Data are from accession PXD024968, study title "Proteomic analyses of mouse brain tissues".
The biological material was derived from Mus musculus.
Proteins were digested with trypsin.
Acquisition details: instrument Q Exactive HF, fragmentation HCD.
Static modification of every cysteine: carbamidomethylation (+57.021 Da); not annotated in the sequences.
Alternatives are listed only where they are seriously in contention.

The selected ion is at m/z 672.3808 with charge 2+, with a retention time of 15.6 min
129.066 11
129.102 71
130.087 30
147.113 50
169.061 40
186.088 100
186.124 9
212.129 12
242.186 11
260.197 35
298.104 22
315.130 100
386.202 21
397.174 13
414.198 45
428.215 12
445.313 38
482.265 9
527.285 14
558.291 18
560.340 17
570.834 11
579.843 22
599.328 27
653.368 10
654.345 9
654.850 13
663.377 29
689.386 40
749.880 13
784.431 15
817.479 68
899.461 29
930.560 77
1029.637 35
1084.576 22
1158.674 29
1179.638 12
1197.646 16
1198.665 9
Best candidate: GQEVIKEDGKIK (99%)
Chemical formula: C58H102N16O20
Theoretical neutral mass: 1342.7456 Da
Precursor error: +1.1 ppm
Species: Mus musculus
Precursor neutral mass: 1342.747 Da
Order taken from the database: G1-Q2, G9-K10
Explained peaks:
129.066 11 ?
129.102 71 y1-H2O
130.087 30 y1-NH3
147.113 50 y1
169.061 40 b2-NH3
186.088 100 b2
186.124 9 internal-GK
212.129 12 ?
242.186 11 y2-H2O
260.197 35 y2
298.104 22 b3-NH3
315.130 100 b3
386.202 21 a4
397.174 13 b4-NH3
414.198 45 b4
428.215 12 ?
445.313 38 y4
482.265 9 ?
527.285 14 b5
558.291 18 ?
560.340 17 y5
570.834 11 y10-H2O++
579.843 22 y10++
599.328 27 b11++
653.368 10 ?
654.345 9 ?
654.850 13 ?
663.377 29 precursor-H2O++
689.386 40 y6
749.880 13 ?
784.431 15 b7
817.479 68 y7
899.461 29 ?
930.560 77 y8
1029.637 35 y9
1084.576 22 b10
1158.674 29 y10
1179.638 12 b11-H2O
1197.646 16 b11
1198.665 9 ?